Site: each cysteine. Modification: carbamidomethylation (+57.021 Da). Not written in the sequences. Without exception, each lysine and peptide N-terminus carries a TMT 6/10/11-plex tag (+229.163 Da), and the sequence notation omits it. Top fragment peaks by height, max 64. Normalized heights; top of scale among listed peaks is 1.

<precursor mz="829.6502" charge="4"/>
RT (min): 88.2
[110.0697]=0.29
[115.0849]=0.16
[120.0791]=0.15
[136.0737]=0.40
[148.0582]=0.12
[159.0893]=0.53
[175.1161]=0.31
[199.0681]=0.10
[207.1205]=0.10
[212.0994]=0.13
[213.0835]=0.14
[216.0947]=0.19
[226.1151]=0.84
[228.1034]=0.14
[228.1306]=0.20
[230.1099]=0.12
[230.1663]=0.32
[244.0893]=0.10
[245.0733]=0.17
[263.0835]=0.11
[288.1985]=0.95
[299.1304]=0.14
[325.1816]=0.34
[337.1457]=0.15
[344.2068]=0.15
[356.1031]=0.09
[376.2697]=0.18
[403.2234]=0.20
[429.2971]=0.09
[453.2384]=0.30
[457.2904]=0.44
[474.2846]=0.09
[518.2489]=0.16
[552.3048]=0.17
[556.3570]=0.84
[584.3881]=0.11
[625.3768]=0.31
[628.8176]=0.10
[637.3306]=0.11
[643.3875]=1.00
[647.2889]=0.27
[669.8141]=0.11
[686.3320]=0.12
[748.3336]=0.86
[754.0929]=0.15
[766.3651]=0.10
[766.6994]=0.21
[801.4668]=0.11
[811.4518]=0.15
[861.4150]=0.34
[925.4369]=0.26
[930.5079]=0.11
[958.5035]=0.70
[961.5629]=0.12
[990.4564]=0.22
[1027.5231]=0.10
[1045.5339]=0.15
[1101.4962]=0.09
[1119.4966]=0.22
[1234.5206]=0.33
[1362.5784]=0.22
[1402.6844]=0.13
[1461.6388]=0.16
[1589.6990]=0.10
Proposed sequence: NLVSWESQTQPQVQVQDEEITEDDLR
Probability: 0.99
Modified residues: only the fixed ones | Formula: C138[13C]4H224N37[15N]O53 | Mass error: -11.7 ppm | Share of listed intensity explained: 76% | Bond coverage: 20 of 25 | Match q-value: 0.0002 | Protein match: Syntaxin-7 (Stx7, O70439) | Neutral mass: 3314.572 Da
Fragment annotation: y1 = 175.12; y2 = 288.20; y3 = 403.22; y4 = 518.25; y5 = 647.29; y6 = 748.33; y7 = 861.42; y8 = 990.46; y9 = 1119.50; y10 = 1234.52; y11 = 1362.58; y12 = 1461.64; y13 = 1589.70; b1 = 344.21; b2 = 457.29; b3 = 556.36; b4 = 643.39; b6 = 958.50; b7 = 1045.53; b10 = 1402.68; y9-H2O = 1101.50; b4-H2O = 625.38; b5-H2O = 811.45; b7-H2O = 1027.52; a2 = 429.30; a6 = 930.51; int. QT-H2O = 212.10; int. SQ = 216.09; int. QP = 226.12; int. QV = 228.13; int. QT = 230.11; int. QD = 244.09; int. DE = 245.07; int. PQV = 325.18; int. QPQV = 453.24; int. PQVQV = 552.30; imm W = 159.09; intact tag = 230.17

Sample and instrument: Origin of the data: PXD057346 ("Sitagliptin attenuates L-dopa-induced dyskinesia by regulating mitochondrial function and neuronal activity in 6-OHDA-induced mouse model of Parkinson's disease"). Organism: Mus musculus. Sample details: run type: fraction series; material: striatum; mixed conditions: vehicle + L-dopa and sitagliptin + L-dopa; fraction: fraction 05. The sample was digested using trypsin. Spectra from Orbitrap Exploris 240, fragmentation method HCD.